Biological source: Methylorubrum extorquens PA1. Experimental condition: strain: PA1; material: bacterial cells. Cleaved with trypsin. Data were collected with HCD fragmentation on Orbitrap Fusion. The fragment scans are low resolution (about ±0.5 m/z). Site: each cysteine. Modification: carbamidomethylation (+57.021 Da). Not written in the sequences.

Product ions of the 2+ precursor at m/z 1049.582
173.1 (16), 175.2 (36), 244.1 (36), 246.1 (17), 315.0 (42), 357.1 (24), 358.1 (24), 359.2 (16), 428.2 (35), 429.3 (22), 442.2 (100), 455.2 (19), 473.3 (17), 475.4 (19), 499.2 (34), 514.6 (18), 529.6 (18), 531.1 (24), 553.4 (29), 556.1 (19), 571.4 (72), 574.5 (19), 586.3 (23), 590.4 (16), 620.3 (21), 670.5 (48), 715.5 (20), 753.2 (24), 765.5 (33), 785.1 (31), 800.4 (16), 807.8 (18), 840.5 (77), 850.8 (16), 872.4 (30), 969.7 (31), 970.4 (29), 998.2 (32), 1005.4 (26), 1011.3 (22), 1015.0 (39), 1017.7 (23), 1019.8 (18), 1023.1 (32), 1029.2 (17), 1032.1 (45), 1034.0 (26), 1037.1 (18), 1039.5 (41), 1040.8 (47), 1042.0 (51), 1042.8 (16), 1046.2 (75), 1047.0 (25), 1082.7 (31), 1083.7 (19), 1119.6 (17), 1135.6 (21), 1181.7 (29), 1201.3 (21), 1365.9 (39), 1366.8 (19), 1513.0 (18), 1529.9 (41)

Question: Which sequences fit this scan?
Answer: AISDAGAFAIVLEGIVEPVAR, 99%

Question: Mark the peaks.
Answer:
m/z 175.2: y1 +R
m/z 246.1: y2 +A
m/z 442.2: y4 +PV
m/z 571.4: y5 +E
m/z 670.5: y6 +V
m/z 840.5: y8 +GI
m/z 969.7: y9 +E
m/z 1082.7: y10 +L
m/z 1181.7: y11 +V
m/z 1365.9: y13 +AI
m/z 1513.0: y14 +F
m/z 586.3: b7
m/z 553.4: y5-H2O
m/z 765.5: y7-H2O
m/z 715.5: b8-H2O
m/z 244.1: a3
m/z 1040.8: p-H2O²⁺
m/z 1083.7: y10 13C
m/z 1366.8: y13 13C

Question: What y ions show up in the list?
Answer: y1, y2, y4, y5, y6, y8, y9, y10, y11, y13 and y14.

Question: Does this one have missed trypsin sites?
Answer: No.

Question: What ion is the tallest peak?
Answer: The ion observed at m/z 442.2 is y4. It represents the last 4 residues (PVAR), charge 1+.

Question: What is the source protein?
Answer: 3-methyl-2-oxobutanoate hydroxymethyltransferase (panB, A9W3L5), residues 176 to 196.